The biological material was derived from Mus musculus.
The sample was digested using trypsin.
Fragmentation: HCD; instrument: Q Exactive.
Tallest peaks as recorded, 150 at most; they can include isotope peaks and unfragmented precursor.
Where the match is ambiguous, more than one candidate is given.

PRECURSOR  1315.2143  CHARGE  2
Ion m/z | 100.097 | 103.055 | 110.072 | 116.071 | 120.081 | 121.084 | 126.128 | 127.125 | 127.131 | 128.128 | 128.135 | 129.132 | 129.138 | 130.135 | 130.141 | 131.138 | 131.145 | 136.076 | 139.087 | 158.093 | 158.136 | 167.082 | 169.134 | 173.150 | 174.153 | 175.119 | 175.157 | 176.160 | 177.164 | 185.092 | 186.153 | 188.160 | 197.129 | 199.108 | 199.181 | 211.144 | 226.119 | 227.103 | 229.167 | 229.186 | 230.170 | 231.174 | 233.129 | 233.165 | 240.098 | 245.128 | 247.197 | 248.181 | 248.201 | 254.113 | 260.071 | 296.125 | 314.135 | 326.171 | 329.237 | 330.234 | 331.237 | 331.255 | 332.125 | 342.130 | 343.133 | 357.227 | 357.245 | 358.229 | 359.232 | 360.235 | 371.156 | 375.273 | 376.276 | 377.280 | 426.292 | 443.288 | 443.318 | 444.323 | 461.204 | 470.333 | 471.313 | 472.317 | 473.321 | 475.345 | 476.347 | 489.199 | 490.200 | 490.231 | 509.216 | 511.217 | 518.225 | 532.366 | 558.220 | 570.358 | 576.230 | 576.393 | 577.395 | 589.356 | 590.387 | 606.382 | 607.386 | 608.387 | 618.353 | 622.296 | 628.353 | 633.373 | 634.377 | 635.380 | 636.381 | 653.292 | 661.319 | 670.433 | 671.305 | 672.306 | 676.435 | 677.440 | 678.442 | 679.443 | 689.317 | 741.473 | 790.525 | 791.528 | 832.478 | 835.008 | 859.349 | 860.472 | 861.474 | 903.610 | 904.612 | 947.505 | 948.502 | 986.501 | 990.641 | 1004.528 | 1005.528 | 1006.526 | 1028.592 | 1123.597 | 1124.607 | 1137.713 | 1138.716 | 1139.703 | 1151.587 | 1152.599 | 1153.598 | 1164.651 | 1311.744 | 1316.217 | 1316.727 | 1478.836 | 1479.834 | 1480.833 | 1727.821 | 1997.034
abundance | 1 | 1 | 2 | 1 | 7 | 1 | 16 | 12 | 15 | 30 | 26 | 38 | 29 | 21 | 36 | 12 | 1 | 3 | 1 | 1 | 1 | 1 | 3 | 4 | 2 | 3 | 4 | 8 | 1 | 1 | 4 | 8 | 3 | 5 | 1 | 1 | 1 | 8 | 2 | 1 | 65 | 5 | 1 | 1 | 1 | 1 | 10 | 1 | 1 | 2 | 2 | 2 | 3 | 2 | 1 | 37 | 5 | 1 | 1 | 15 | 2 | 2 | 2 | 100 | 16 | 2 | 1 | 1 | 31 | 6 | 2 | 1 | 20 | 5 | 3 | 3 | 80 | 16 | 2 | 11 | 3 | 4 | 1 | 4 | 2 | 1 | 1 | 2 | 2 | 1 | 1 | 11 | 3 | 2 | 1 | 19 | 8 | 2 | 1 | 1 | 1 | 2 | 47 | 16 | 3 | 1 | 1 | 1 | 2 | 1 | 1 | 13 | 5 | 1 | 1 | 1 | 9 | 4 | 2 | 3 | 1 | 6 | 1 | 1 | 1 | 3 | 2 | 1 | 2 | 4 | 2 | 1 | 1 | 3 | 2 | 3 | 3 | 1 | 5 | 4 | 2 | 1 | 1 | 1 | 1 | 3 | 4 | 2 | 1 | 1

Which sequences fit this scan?
[TMT6plex]-QLYPESGFPEDFSILTTVK[TMT6plex]
Chance of being right: 0.99
Alternative assignments: none

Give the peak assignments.
120.08 [imm(F)]; 121.08 [imm(F)+i]; 126.13 [reporter]; 127.13 [reporter]; 127.13 [reporter]; 128.13 [reporter]; 128.14 [reporter]; 129.13 [reporter]; 129.14 [reporter]; 130.14 [reporter]; 130.14 [reporter]; 131.14 [reporter]; 131.15 [reporter]; 136.08 [imm(Y)]; 199.11 [internal-PE-28]; 227.10 [internal-PE]; 230.17 [cleaved tag]; 231.17 [cleaved tag+i]; 245.13 [internal-FP]; 296.13 [internal-PES-18]; 314.14 [internal-PES]; 330.23 [a1]; 331.24 [a1+i]; 342.13 [internal-PED]; 343.13 [internal-PED+i]; 358.23 [b1]; 359.23 [b1+i]; 360.24 [b1+2i]; 371.16 [internal-PESG]; 376.28 [y1]; 377.28 [y1+i]; 443.32 [a2]; 444.32 [a2+i]; 471.31 [b2]; 472.32 [b2+i]; 473.32 [b2+2i]; 475.35 [y2]; 476.35 [y2+i]; 489.20 [internal-FPED]; 490.20 [internal-FPED+i]; 518.23 [internal-PESGF]; 576.23 [internal-PEDFS]; 576.39 [y3]; 577.40 [y3+i]; 606.38 [a3]; 607.39 [a3+i]; 608.39 [a3+2i]; 618.35 [y9-17^2]; 634.38 [b3]; 635.38 [b3+i]; 636.38 [b3+2i]; 677.44 [y4]; 678.44 [y4+i]; 679.44 [y4+2i]; 689.32 [internal-PEDFSI]; 790.53 [y5]; 791.53 [y5+i]; 832.48 [a5]; 860.47 [b5]; 861.47 [b5+i]; 903.61 [y6]; 904.61 [y6+i]; 947.51 [b6]; 948.50 [b6+i]; 990.64 [y7]; 1004.53 [b7]; 1005.53 [b7+i]; 1006.53 [b7+2i]; 1123.60 [a8]; 1124.61 [a8+i]; 1137.71 [y8]; 1138.72 [y8+i]; 1151.59 [b8]; 1152.60 [b8+i]; 1153.60 [b8+2i]; 1478.84 [y11]; 1479.83 [y11+i]; 1480.83 [y11+2i]

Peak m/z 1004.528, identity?
m/z 1004.528 is identified as b7, representing the first 7 residues (QLYPESG), charge 1+.

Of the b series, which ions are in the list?
b1, b2, b3, b5, b6, b7 and b8.